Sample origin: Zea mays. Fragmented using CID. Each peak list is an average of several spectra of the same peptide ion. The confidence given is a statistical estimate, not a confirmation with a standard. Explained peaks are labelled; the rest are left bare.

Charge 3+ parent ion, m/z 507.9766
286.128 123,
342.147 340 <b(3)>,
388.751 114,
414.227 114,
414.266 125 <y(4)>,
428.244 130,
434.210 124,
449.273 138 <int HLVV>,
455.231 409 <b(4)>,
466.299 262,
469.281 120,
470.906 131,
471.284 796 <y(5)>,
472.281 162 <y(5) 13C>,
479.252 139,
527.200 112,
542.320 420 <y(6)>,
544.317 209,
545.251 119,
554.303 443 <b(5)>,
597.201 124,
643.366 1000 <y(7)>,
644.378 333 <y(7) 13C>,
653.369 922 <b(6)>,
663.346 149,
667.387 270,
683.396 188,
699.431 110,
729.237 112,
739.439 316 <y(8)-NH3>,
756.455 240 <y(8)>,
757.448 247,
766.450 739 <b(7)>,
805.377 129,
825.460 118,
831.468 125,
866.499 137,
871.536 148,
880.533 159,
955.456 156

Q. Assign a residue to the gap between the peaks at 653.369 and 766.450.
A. The residue mass of leucine or isoleucine (L/I) is 113.084, which matches the gap of 113.081.

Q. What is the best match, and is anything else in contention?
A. GFHLVVLLTAGPGIK, probability 0.99

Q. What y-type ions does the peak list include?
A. y4, y5, y6, y7 and y8.

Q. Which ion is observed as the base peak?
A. At m/z 643.366: y(7), corresponding to the last 7 residues (TAGPGIK), charge 1+.

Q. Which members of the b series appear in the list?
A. b3, b4, b5, b6 and b7.

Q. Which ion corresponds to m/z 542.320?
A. The identity of the m/z 542.320 peak is y(6): the last 6 residues (AGPGIK), charge 1+.